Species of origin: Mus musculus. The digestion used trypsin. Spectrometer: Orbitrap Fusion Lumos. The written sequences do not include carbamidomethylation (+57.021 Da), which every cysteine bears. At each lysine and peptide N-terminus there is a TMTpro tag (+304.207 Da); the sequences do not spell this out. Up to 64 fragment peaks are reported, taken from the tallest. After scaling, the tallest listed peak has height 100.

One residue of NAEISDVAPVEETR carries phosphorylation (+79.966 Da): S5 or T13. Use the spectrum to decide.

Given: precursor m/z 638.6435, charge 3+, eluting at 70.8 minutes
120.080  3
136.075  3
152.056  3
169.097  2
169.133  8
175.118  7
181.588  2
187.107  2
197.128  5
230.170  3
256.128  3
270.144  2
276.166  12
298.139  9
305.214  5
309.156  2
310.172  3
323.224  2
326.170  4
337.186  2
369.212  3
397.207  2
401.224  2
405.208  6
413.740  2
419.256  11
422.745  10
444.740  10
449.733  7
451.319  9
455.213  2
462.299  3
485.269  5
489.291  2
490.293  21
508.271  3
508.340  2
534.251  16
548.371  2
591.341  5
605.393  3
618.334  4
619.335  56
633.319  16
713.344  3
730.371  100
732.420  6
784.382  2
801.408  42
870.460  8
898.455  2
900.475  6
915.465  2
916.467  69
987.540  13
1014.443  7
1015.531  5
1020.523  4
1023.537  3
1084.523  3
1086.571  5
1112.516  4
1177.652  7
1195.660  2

S5 fits y5 at 633.319, y6 at 730.371 and y7 at 801.408; the alternative, T13, fails to. The modified site is S5, giving NAEIS[Phospho]DVAPVEETR.

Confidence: 0.99
What each peak is:
* 169.097 = internal AP
* 169.133 = internal PV-CO
* 175.118 = y1
* 197.128 = internal PV
* 276.166 = y2
* 305.214 = tag ion
* 326.170 = internal PVE
* 397.207 = internal APVE
* 405.208 = y3
* 419.256 = b1
* 455.213 = internal PVEE
* 462.299 = a2
* 490.293 = b2
* 534.251 = y4
* 591.341 = a3
* 619.335 = b3
* 633.319 = y5
* 713.344 = y6-NH3
* 730.371 = y6
* 732.420 = b4
* 784.382 = y7-NH3
* 801.408 = y7
* 900.475 = y8
* 916.467 = b6-H3PO4
* 1014.443 = b6
* 1015.531 = b7-H3PO4
* 1084.523 = y10-H3PO4
* 1086.571 = b8-H3PO4